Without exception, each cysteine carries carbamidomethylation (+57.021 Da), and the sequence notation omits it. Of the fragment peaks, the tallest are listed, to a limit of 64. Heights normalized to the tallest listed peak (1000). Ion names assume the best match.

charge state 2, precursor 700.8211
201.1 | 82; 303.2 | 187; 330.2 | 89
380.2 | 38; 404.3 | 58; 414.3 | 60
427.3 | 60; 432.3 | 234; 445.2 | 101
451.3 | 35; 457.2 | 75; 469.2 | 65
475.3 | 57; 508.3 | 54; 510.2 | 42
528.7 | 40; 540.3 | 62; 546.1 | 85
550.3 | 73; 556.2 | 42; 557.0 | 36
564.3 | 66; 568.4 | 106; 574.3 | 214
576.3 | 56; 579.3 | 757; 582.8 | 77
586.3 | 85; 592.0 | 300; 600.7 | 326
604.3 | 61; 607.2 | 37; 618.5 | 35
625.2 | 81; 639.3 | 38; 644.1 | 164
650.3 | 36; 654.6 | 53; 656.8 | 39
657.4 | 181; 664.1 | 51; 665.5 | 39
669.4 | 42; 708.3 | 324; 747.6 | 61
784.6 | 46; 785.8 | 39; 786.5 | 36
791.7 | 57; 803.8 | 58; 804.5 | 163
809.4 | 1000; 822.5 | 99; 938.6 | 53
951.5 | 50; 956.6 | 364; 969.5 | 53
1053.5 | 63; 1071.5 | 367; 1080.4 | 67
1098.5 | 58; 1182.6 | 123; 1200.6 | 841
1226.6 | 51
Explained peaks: y2+ +QR at 303.2; y3+ +E at 432.3; y4+ +F at 579.3; y5+ +E at 708.3; y6+ +T at 809.4; y7+ +F at 956.6; y8+ +D at 1071.5; y9+ +E at 1200.6; y9++ at 600.7; y10++ +V at 650.3; b2+ +TV at 201.1; b3+ +E at 330.2; b4+ +D at 445.2; b7+ +FTE at 822.5; b8+ +F at 969.5; b9+ +E at 1098.5; b10+ +Q at 1226.6; y3-H2O+ at 414.3; y8-H2O+ at 1053.5; y9-H2O++ at 592.0; b4-H2O+ at 427.3; b5-H2O+ at 574.3; b7-H2O+ at 804.5; b8-H2O+ at 951.5; b9-H2O+ at 1080.4; a5+ at 564.3
Likeliest peptide: TVEDFTEFEQR [firm]
PTMs: none
Elemental formula: C61H89N15O23
Calculated mass: 1399.6256 Da
Error: +1.5 ppm
Share of listed intensity explained: 72%
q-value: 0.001
Source protein: Cytochrome c (MXAN_5402, Q1D1C4)
Precursor neutral mass: 1399.628 Da

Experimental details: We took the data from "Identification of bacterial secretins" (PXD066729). Conditions of this sample: organism: Microcoleus autumnalis (Phormidium autumnale); material: cell envelope. For digestion, trypsin was used. The instrument was LTQ Orbitrap Elite, and the fragmentation method was CID. Low-resolution MS/MS; allow 0.5 m/z on fragment masses.